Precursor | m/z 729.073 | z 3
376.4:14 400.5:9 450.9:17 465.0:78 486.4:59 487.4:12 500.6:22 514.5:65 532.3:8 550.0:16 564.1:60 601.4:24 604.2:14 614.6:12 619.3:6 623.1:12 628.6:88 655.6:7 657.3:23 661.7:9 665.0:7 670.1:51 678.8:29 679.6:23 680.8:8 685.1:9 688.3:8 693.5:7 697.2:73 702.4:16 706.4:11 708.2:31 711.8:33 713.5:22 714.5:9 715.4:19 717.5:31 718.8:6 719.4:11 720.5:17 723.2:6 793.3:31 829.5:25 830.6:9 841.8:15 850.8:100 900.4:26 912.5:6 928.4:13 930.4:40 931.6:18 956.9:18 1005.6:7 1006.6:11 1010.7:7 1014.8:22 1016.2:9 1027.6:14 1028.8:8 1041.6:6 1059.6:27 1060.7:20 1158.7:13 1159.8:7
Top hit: [TMT6plex]-RGEK[Acetyl]GEVVETVEDVIVR
Match probability: 0.99
Alternatives: none found
Mods: a TMT 6/10/11-plex tag on the N-terminus and acetylation on K4 | Chemical formula: C91[13C]4H162N25[15N]O32 | Monoisotopic mass: 2184.1953 Da | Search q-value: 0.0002 | Protein: Bromodomain-containing protein 8 (BRD8, Q9H0E9) | Observed mass: 2184.197 Da
Fragment ions: 400.5 [b5++], 465.0 [b6++], 486.4 [y4+], 487.4 [y4+ isotope], 514.5 [b7++], 564.1 [b8++], 601.4 [y5+], 619.3 [b9-H2O++], 628.6 [b9++], 678.8 [b10++], 719.4 [b11-H2O++], 723.2 [precursor-H2O+++], 793.3 [b12++], 829.5 [y7+], 830.6 [y7+ isotope], 850.8 [b13++], 900.4 [y16++ or b14++], 912.5 [y8-H2O+], 928.4 [b6+], 930.4 [y8+], 931.6 [y8+ isotope], 1027.6 [b7+], 1028.8 [b7+ isotope], 1041.6 [y9-H2O+], 1059.6 [y9+], 1060.7 [y9+ isotope], 1158.7 [y10+], 1159.8 [y10+ isotope]

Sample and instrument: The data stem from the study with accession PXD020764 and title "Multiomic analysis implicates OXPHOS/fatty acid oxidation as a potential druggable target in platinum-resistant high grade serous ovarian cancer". Sampled organism(s): Homo sapiens. Sample details: material: cells; health: high grade serous ovarian cancer; extract: acetyl-lysine peptide enrichment (acetylome); multiplexed conditions: cell line pairs (platinum-sensitive and resistant), carboplatin 8 h, 24 h or vehicle, plus bridge channel. Peptides were produced with trypsin as the protease. Precursors were fragmented using CID; instrument: Orbitrap Fusion. Fragment masses are of low resolution, good to about 0.5 m/z.